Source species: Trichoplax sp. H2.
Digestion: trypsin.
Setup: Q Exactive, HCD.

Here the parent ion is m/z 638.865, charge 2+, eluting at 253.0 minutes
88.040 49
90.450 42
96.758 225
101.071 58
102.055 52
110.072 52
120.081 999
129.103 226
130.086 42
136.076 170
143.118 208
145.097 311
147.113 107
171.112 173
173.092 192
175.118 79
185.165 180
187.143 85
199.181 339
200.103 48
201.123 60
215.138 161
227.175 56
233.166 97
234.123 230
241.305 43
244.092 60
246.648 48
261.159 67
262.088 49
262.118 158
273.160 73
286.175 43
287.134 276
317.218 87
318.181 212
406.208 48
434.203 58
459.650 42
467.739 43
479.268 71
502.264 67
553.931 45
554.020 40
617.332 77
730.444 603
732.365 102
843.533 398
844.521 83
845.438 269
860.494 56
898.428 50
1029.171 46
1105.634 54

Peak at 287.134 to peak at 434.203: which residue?
For a gap of 147.069, the match is phenylalanine (F), with residue mass 147.068.

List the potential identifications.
{"TANFLGSGVLGLK": "99%"}

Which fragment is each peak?
120.081 (immonium F); 730.444 (y8); 843.533 (y9); 145.097 (a2); 287.134 (b3); 234.123 (internal NF-28); 129.103 (y1-18); 318.181 (internal FLG); 143.118 (internal LG-28); 173.092 (b2); 171.112 (internal LG); 262.118 (internal NF); 147.113 (y1); 233.166 (internal FL-28); 317.218 (y3); 261.159 (internal FL); 434.203 (b4); 406.208 (a4); 130.086 (y1-17)

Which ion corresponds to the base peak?
You are looking at immonium F at m/z 120.081, which corresponds to the immonium ion of phenylalanine.

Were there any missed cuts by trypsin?
No.